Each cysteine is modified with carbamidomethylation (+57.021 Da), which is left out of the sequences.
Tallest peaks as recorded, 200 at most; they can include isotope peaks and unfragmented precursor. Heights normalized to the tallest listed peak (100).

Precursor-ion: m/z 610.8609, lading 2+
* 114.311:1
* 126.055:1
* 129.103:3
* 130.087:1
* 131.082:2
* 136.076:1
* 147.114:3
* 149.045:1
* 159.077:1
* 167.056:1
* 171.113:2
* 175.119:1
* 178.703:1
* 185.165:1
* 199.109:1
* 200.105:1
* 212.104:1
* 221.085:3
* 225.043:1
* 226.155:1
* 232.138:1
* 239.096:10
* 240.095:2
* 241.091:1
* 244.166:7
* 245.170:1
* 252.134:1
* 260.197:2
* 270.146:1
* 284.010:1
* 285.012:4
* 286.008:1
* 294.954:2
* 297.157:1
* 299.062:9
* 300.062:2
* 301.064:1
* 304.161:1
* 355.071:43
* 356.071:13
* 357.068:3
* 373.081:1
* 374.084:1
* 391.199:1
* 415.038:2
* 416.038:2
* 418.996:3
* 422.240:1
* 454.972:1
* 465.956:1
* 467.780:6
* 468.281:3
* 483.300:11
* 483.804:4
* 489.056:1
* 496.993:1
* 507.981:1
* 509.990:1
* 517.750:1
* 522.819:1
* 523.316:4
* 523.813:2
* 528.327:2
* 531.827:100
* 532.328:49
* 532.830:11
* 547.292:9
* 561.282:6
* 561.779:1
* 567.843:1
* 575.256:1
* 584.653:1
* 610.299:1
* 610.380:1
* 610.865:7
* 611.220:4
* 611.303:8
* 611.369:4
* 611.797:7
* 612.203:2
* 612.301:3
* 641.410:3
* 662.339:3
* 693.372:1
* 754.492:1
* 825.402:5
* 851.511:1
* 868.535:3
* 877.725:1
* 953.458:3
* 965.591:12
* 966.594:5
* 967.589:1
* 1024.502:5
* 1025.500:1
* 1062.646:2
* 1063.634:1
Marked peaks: 147.114 = y1 +K; 244.166 = y2 +P; 528.327 = y4 +QR; 641.410 = y5 +I; 754.492 = y6 +L; 868.535 = y7 +N; 965.591 = y8 +P; 483.300 = y8++; 1062.646 = y9 +P; 531.827 = y9++; 159.077 = b2 +SA; 129.103 = y1-H2O; 130.087 = y1-NH3; 226.155 = y2-H2O; 851.511 = y7-NH3; 523.316 = y9-NH3++; 131.082 = a2; 610.865 = p++; 212.104 = int. PN; 422.240 = int. PPNL; 245.170 = y2 isotope; 483.804 = y8++ isotope; 523.813 = y9-NH3++ isotope; 532.328 = y9++ isotope; 532.830 = y9++ 2nd isotope; 611.369 = p++ isotope; 966.594 = y8 isotope; 967.589 = y8 2nd isotope
Best candidate: SAPPNLIQRPK
Conf.: 0.99
Modified residues: none; Elemental formula: C54H93N17O15; Share of listed intensity explained: 55%; Bonds covered: 8 of 10; Protein: WW domain-binding protein 11 (WBP11, Q9Y2W2); Protein positions: 535-545; Species: Homo sapiens; Stretches of unproven order: S1-A2, Q8-R9

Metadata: The sample is from Homo sapiens. The spectra were recorded with HCD fragmentation.